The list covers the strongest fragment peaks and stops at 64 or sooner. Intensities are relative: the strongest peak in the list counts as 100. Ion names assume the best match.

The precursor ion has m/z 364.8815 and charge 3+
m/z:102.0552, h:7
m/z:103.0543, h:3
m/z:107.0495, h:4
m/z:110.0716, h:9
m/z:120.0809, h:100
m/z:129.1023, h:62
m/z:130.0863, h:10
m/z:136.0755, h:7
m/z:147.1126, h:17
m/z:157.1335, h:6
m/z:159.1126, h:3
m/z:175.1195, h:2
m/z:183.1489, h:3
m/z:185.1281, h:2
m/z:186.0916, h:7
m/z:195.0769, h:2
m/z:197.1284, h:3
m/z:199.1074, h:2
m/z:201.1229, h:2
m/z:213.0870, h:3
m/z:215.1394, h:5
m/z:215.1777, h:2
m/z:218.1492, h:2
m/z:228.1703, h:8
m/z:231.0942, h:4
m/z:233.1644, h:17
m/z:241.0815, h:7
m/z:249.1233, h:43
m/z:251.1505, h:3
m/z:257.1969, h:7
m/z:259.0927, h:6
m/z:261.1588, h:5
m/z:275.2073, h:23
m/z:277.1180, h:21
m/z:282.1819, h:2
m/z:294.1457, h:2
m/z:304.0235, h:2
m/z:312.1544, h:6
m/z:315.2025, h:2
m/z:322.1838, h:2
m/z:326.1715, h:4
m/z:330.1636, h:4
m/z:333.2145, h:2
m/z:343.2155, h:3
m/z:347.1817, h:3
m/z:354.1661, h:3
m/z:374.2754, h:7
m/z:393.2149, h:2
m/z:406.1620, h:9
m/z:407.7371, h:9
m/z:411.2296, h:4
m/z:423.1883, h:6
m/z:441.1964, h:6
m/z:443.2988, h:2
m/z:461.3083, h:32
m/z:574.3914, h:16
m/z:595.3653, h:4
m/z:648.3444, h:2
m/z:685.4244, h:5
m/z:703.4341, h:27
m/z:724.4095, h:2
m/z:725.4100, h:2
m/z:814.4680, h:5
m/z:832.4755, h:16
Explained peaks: y1 +K 147.1126; y2 +K 275.2073; y3 +V 374.2754; y4 +S 461.3083; y5 +I 574.3914; y6 +E 703.4341; y7 +E 832.4755; b2 +IF 261.1588; y1-H2O 129.1023; y1-NH3 130.0863; y2-H2O 257.1969; y4-H2O 443.2988; y6-H2O 685.4244; y6-H2O++ 343.2155; y7-H2O 814.4680; y7-H2O++ 407.7371; a2 233.1644; IS internal 201.1229; VK internal 228.1703; EE-H2O internal 241.0815; FE-CO internal 249.1233; EE internal 259.0927; FE internal 277.1180; EIS-H2O internal 312.1544; SVK internal 315.2025; EIS internal 330.1636; FEE internal 406.1620; imm E 102.0552; imm F 120.0809
Candidate: IFEEISVKK, probability 99%
Modifications: none
Formula: C51H85N11O15
Theoretical neutral mass: 1091.6227 Da
Precursor error: +0.0 ppm
From protein: ATP synthase subunit alpha (atpA, A0AAI8MN17)
Residues: 473-481
Organism: Helicobacter cinaedi
Observed mass: 1091.623 Da
Residues the ladder does not order: I1-F2

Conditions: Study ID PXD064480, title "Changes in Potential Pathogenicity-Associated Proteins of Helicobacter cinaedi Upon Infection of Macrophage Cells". Species: Helicobacter cinaedi CCUG 18818 = ATCC BAA-847. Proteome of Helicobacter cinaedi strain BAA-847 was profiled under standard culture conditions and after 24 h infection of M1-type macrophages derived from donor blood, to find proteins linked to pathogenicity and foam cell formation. Experimental condition: strain: ATCC BAA-847. Proteins were cut into peptides with trypsin. The instrument in this experiment was Q Exactive HF.